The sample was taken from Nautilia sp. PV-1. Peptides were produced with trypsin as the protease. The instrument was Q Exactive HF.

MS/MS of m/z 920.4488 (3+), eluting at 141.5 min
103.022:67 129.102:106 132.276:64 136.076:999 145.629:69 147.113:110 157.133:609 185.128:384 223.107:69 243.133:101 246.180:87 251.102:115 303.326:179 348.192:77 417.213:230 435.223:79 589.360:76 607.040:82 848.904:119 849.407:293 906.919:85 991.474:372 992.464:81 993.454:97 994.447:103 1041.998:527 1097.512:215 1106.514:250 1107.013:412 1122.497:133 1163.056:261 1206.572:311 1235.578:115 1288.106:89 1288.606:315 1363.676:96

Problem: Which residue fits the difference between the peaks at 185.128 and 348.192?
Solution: Spacing 163.064 -> tyrosine (Y), residue mass 163.063.

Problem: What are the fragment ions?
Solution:
147.113: y_1
246.180: y_2
589.360: y_5
417.213: y_7++
993.454: y_8
1122.497: y_9
1235.578: y_10
1363.676: y_11
848.904: y_14++
991.474: y_17++
1041.998: y_18++
1106.514: y_19++
1163.056: y_20++
1206.572: y_21++
1288.106: y_22++
185.128: b_2
348.192: b_3
435.223: b_4
129.102: y_1-H2O
1097.512: y_19-H2O++
157.133: a_2
223.107: YS-CO internal
243.133: LE internal
251.102: YS internal
136.076: Y immonium
1107.013: y_19++ M+1

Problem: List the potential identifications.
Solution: ALYSLETGLDGFEKIEC(+57.02)DEETLVK - almost certain

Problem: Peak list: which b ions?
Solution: b2, b3 and b4.